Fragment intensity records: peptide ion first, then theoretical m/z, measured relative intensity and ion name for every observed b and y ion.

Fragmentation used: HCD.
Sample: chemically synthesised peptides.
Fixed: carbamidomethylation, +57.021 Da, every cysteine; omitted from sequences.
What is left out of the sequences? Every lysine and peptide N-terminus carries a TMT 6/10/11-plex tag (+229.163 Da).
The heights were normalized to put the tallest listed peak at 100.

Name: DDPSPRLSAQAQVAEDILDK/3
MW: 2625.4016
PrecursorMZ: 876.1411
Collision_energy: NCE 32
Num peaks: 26
345.197 10 b1
376.276 46 y1
449.235 2 b6++
460.224 100 b2
491.303 12 y2
549.293 1 b8++
566.327 2 y8++
604.387 16 y3
644.309 3 b4
648.841 3 b10++
684.359 4 b11++
717.471 16 y4
748.389 17 b12++
797.923 14 b13++
832.498 10 y5
833.442 14 b14++
897.963 6 b15++
955.476 19 b16++
961.540 6 y6
1012.018 6 b17++
1032.578 11 y7
1068.560 3 b18++
1084.100 51 y18++
1126.074 10 b19++
1131.646 3 y8
1141.613 4 y19++

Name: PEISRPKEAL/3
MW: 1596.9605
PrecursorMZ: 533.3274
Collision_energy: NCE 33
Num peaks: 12
132.102 16 y1
203.139 9 y2
393.750 19 y5++
406.745 84 b5++
456.266 72 b2
471.800 4 y6++
515.316 12 y7++
569.350 48 b3
571.858 100 y8++
636.380 12 y9++
656.382 13 b4
786.492 58 y5

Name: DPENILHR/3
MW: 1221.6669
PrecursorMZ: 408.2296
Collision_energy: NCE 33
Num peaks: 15
156.593 16 y2++
175.119 68 y1
213.135 16 y3++
269.677 7 y4++
312.178 89 y2
326.698 3 y5++
345.197 100 b1
425.262 98 y3
439.746 4 y7++
442.250 47 b2
538.346 14 y4
571.292 40 b3
652.389 13 y5
685.335 45 b4
798.419 5 b5

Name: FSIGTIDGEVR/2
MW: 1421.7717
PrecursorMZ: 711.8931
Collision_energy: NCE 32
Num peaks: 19
175.119 28 y1
274.187 72 y2
377.239 27 b1
460.251 100 y4
464.271 21 b2
575.278 5 y5
577.355 17 b3
634.376 9 b4
688.362 3 y6
735.424 19 b5
789.410 4 y7
846.432 21 y8
848.508 11 b6
959.516 10 y9
963.535 63 b7
1020.556 8 b8
1046.548 30 y10
1149.599 45 b9
1248.667 11 b10

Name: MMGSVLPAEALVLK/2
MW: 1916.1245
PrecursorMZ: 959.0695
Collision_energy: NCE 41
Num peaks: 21
361.211 47 b1
376.276 51 y1
489.360 44 y2
492.251 25 b2
549.273 25 b3
588.428 25 y3
636.305 100 b4
701.512 10 y4
735.373 82 b5
772.549 11 y5
848.457 74 b6
901.592 4 y6
945.510 1 b7
972.629 2 y7
1016.547 5 b8
1069.682 23 y8
1145.590 9 b9
1182.766 4 y9
1216.627 8 b10
1329.711 4 b11
1428.779 2 b12